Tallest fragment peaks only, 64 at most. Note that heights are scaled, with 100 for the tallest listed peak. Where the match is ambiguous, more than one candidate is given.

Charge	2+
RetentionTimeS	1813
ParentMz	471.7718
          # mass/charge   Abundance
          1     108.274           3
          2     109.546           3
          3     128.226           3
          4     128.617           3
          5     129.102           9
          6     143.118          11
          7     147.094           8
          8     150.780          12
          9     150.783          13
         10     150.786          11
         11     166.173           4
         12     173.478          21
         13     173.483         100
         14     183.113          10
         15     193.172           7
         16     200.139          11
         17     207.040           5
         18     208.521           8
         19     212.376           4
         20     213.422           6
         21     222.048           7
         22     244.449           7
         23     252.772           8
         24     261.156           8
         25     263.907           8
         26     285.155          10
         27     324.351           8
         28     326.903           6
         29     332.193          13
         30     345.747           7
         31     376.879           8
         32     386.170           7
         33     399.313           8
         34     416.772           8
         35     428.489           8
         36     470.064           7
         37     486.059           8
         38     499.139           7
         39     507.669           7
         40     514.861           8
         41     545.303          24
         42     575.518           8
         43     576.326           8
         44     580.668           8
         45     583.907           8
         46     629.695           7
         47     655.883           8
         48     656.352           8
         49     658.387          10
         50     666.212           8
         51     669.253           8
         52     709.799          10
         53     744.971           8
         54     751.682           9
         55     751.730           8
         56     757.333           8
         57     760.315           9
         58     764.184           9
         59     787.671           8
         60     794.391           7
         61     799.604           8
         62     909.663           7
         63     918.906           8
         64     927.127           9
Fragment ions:
261.156 y2
332.193 y3
545.303 y6
658.387 y7
285.155 b3
129.102 y1-H2O
143.118 a2
Putative peptide: VANIAAAANK
Confidence in the match: 0.90
Modified residues: none; Formula: C40H71N13O13; Error: -0.4 ppm; Cleavages seen: 4 of 9; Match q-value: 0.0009; Taxon: Chlamydomonas reinhardtii

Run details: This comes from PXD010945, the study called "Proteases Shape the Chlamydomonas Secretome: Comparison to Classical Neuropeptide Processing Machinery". The sample derives from Chlamydomonas reinhardtii. The sample: material: soluble secretome of mating gametes; extract: SDS-PAGE gel slice, tryptic digest. Enzyme: trypsin. Note that the data were acquired on Orbitrap Fusion with HCD fragmentation.